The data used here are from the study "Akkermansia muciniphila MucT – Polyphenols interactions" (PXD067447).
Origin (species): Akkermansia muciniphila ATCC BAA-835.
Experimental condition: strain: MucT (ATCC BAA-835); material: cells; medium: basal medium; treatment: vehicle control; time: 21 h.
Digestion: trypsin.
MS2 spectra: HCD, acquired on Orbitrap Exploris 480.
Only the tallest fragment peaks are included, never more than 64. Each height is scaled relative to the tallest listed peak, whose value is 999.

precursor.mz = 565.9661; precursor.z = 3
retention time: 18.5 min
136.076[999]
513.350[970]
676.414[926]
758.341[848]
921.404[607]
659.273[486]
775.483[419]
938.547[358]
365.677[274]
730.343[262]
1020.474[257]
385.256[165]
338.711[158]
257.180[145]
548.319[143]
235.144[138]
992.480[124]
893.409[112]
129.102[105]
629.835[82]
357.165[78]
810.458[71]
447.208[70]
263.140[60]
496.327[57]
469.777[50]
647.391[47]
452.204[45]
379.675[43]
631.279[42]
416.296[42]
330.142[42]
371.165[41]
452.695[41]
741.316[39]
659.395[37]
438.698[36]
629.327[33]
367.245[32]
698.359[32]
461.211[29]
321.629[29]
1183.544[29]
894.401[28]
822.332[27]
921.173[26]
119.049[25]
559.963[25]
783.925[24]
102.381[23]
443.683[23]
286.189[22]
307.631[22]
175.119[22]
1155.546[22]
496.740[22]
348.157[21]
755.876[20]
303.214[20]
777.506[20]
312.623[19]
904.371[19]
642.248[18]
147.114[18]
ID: TDRDNGVYVYPLRK
How sure: 0.99
Elemental formula: C75H118N22O23
Bond coverage: 8 of 13
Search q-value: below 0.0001
Protein match: DNA-directed RNA polymerase subunit beta (rpoB, B2UQY2)
Organism: Akkermansia muciniphila
Neutral mass: 1694.876 Da
Matched peaks:
| m/z | ion |
|---|---|
| 129.10 | y1-H2O |
| 136.08 | imm. Y |
| 147.11 | y1 |
| 235.14 | int VY-CO |
| 257.18 | y4++ |
| 263.14 | int VY |
| 286.19 | y2-NH3 |
| 303.21 | y2 |
| 321.63 | b6-NH3++ |
| 330.14 | b6++ |
| 338.71 | y5++ |
| 367.25 | int PLR |
| 371.17 | b7-NH3++ |
| 379.68 | b7++ |
| 416.30 | y3 |
| 452.20 | b8-H2O++ |
| 452.70 | b8-NH3++ |
| 461.21 | b8++ |
| 469.78 | y7++ |
| 496.33 | y4-NH3 |
| 513.35 | y4 |
| 559.96 | precursor-H2O+++ |
| 631.28 | a6 |
| 642.25 | b6-NH3 |
| 659.27 | b6 |
| 659.40 | y5-NH3 |
| 676.41 | y5 |
| 741.32 | b7-NH3 |
| 758.34 | b7 |
| 775.48 | y6 |
| 893.41 | a8 |
| 904.37 | b8-NH3 |
| 921.40 | b8 |
| 938.55 | y7 |
| 992.48 | a9 |
| 1020.47 | b9 |
| 1155.55 | a10 |
| 1183.54 | b10 |